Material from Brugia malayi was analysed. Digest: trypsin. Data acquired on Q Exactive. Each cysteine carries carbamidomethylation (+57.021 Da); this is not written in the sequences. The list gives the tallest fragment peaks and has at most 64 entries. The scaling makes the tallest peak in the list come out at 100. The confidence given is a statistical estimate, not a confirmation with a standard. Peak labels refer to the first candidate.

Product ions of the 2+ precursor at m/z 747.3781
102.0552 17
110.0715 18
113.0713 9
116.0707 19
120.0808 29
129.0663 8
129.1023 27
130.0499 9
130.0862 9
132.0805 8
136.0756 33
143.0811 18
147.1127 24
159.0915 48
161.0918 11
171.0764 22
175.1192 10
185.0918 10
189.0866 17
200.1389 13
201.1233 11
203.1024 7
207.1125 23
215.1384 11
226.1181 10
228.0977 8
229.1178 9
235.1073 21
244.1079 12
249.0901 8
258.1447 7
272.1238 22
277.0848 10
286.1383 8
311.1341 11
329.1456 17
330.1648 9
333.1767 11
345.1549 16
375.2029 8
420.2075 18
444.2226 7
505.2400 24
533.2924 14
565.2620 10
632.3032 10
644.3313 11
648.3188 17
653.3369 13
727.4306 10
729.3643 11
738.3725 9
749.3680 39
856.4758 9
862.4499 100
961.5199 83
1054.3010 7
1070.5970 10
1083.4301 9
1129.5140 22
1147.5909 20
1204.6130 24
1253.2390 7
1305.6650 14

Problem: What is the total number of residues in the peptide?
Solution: 14 amino acid residues.

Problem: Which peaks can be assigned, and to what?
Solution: 147.1127 = y1 +K, 333.1767 = y3 +GE, 420.2075 = y4 +S, 533.2924 = y5 +L, 648.3188 = y6 +D, 749.3680 = y7 +T, 862.4499 = y8 +L, 961.5199 = y9 +V, 1147.5909 = y10 +W, 1204.6130 = y11 +G, 1305.6650 = y12 +T, 653.3369 = y12^2, 189.0866 = b2 +ST, 632.3032 = b6, 129.1023 = y1-H2O, 130.0862 = y1-NH3, 258.1447 = y2-H2O, 644.3313 = y12-H2O^2, 171.0764 = b2-H2O, 272.1238 = b3-H2O, 329.1456 = b4-H2O, 161.0918 = a2, 738.3725 = prec-H2O^2, 185.0918 = TT-H2O internal, 201.1233 = LS internal, 203.1024 = TT internal, 215.1384 = LT internal, 229.1178 = DL internal, 244.1079 = GW internal, 330.1648 = LTD internal, 345.1549 = TGW internal, 444.2226 = TGWV internal, 102.0552 = imm(E), 159.0915 = imm(W)

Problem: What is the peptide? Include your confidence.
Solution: STTGWVLTDLSGEK
Chance of being right: 99%